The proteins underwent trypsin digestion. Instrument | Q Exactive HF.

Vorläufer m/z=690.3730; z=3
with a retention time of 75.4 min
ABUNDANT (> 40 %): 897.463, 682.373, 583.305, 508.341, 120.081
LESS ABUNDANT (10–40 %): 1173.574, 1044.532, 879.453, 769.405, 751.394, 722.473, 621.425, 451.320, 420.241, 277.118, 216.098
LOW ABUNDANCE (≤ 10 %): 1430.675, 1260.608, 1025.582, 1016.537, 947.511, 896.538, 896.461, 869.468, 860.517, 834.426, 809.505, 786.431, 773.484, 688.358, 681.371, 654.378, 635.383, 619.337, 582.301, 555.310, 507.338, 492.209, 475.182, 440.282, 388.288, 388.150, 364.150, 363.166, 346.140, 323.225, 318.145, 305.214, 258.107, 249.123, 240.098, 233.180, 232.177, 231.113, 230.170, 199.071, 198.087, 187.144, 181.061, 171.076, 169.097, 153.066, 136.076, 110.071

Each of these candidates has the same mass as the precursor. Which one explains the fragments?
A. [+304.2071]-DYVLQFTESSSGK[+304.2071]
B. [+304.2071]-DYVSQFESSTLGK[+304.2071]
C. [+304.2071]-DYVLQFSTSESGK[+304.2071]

B, [+304.2071]-DYVSQFESSTLGK[+304.2071]. Match counts for b and y ions: 5 for A, 15 for B and 5 for C.

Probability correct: 99%
Peaks accounted for: imm. F 120.081, imm. Y 136.076, int. SQ-H2O 198.087, int. SQ 216.098, int. FE-CO 249.123, int. FE 277.118, intact tag 305.214, int. FES-H2O 346.140, int. SQF 363.166, int. FES 364.150, b1 420.241, y1 451.320, int. SQFE 492.209, y2 508.341, a2 555.310, b2 583.305, y3 621.425, a3 654.378, b3 682.373, y4 722.473, b4-H2O 751.394, b4 769.405, y5 809.505, a5 869.468, b5-H2O 879.453, y6 896.538, b5 897.463, a6 1016.537, y7 1025.582, b6 1044.532, b7 1173.574, b8 1260.608, b10-H2O 1430.675